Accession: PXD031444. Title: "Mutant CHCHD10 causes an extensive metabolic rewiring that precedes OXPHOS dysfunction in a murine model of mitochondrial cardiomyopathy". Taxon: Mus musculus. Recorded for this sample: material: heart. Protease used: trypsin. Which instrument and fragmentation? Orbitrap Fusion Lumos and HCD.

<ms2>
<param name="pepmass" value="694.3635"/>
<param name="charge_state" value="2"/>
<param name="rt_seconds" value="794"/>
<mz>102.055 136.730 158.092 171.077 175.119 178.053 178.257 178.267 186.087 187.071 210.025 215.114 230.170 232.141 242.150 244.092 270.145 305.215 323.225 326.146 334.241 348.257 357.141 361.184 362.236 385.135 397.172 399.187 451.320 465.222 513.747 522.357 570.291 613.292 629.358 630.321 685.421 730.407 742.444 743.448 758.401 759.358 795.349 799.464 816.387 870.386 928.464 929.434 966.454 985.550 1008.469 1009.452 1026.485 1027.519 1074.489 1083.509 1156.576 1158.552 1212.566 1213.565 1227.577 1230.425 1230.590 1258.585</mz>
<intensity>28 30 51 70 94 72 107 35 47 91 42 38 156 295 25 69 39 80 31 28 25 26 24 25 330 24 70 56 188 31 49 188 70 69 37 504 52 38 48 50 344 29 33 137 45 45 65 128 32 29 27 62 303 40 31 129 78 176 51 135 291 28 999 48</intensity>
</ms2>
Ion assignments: 102.055 imm. E, 158.092 y1-17, 171.077 internal P(ox)G, 175.119 y1, 187.071 internal GE, 215.114 y2-17, 232.141 y2, 270.145 internal P(ox)GV, 305.215 cleaved tag, 334.241 a1, 357.141 internal GEP(ox)G, 361.184 y3, 362.236 b1, 397.172 internal PP(ox)GE, 399.187 internal EP(ox)GV, 465.222 y9^2, 513.747 y10^2, 613.292 y6-17, 629.358 b4, 630.321 y6, 730.407 a5, 758.401 b5, 759.358 y7, 816.387 y8, 928.464 b7, 929.434 y9, 1008.469 y10-18, 1009.452 y10-17, 1026.485 y10, 1156.576 b9
Matches:
1. (tmtpro)-GPP(ox)GEP(ox)GVEGR - 75%
Precursor neutral mass: 1386.712 Da